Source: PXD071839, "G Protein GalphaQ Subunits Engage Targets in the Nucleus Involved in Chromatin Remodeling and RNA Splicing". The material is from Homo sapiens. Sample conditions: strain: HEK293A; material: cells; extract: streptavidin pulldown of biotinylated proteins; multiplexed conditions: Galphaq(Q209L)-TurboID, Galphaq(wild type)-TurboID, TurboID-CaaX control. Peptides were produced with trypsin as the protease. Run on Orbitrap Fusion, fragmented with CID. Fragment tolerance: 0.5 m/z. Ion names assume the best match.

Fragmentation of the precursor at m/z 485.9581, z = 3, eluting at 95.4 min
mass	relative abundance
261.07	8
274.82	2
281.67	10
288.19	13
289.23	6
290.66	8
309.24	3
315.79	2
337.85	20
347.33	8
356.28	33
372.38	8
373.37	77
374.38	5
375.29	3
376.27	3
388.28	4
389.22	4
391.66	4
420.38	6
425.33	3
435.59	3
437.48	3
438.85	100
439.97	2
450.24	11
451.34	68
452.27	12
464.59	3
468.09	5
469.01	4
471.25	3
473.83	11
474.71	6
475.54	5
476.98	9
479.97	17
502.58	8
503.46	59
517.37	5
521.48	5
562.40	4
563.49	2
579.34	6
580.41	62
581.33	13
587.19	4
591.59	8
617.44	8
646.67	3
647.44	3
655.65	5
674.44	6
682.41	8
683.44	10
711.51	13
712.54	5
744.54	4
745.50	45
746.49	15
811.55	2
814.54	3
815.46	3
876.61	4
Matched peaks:
451.34,y1
580.41,y2
711.51,y3
356.28,y3 2+
420.38,y5 2+
376.27,b1
617.44,b3
674.44,b4
337.85,b4 2+
745.50,b5
373.37,b5 2+
876.61,b6
438.85,b6 2+
503.46,b7 2+
562.40,y2-H2O
479.97,p-H2O 3+
452.27,y1 isotope
581.33,y2 isotope
712.54,y3 isotope
746.49,b5 isotope
First choice: [TMTpro]-ALQGAMEK[TMTpro]
How sure: 99%
Alternatives: none found
Calculated mass: 1454.8412 Da
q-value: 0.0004
From protein: Golgin subfamily A member 2 (GOLGA2, Q08379)
Residues: 800-807
Protein's organism: Homo sapiens
Observed mass: 1454.852 Da